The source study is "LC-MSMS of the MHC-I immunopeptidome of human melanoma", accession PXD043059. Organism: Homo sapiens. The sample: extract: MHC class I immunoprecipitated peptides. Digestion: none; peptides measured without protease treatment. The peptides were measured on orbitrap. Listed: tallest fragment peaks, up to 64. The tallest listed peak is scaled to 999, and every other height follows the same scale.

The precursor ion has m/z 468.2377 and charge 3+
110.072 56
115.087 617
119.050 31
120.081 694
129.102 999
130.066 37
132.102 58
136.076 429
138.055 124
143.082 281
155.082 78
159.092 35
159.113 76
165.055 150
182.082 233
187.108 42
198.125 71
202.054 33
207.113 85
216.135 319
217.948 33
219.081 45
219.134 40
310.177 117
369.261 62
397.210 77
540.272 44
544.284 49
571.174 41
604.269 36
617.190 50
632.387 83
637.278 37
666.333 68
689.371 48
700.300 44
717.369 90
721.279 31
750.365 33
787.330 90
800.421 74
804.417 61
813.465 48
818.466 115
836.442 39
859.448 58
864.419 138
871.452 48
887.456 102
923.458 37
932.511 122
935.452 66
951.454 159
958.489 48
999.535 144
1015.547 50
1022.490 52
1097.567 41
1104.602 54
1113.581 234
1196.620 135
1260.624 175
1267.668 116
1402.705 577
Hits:
- AAM[+15.9949]NWRLFSKY: 99%
Molecular formula: C65H95N17O16S
Monoisotopic mass: 1401.6863 Da
Intensity explained: 49%
Cleavages seen: 9 of 10
Protein match: Transmembrane protein 18 (TMEM18, Q96B42)
Location: 73-83
Species: Homo sapiens
Neutral mass: 1401.691 Da
Stretches of unproven order: R6-L7
Peak annotations:
- imm F, 120.081
- a2, 115.087
- prec, 1402.705
- imm Y, 136.076
- b2, 143.082
- y8, 1113.581
- y1, 182.082
- y9, 1260.624
- y7, 999.535
- y9-64, 1196.620
- y2, 310.177
- y10-64, 1267.668
- y3, 397.210
- y10^2, 666.333
- y4, 544.284
- y6, 813.465
- int M[+15.9949]NWR, 604.269
- imm W, 159.092